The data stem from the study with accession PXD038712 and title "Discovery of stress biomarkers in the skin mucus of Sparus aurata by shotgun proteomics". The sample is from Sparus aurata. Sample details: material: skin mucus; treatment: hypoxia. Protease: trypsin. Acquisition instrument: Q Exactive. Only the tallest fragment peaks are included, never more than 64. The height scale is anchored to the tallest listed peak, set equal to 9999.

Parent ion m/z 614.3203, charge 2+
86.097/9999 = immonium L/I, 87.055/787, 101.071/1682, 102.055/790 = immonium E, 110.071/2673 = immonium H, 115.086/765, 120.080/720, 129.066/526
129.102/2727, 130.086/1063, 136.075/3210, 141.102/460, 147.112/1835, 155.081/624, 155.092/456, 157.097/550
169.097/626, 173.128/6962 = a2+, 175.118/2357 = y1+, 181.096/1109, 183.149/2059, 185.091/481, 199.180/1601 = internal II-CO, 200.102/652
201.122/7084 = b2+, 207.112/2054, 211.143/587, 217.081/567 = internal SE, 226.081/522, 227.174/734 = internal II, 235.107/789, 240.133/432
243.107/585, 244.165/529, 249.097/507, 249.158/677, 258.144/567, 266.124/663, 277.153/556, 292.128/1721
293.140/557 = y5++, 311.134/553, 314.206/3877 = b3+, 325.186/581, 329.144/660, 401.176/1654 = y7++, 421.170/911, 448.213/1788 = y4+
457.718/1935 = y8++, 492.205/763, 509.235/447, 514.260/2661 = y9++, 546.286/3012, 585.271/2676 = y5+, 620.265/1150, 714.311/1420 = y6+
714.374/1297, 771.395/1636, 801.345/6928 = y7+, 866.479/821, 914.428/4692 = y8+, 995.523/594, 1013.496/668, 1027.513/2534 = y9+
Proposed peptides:
1. SIIISEHGTDR (99%)
Chemical formula: C51H86N16O19 | Precursor error: +0.4 ppm | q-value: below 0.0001 | Protein match: Inositol-1-monophosphatase (LOC115570187, A0A671WEN1) | Protein positions: 160-170 | Measured neutral mass: 1226.626 Da | Residues whose order the peaks leave open: S1-I2, G8-D10
Further peaks fit a co-eluting peptide: YQEAQPINQGPAPSSQK (3+, m/z 614.97): y1+ 147.112, b2+ 292.128, b3+ 421.170, b4+ 492.205, y5+ 546.286, b5+ 620.265, y7+ 714.374, y8+ 771.395, y10+ 1013.496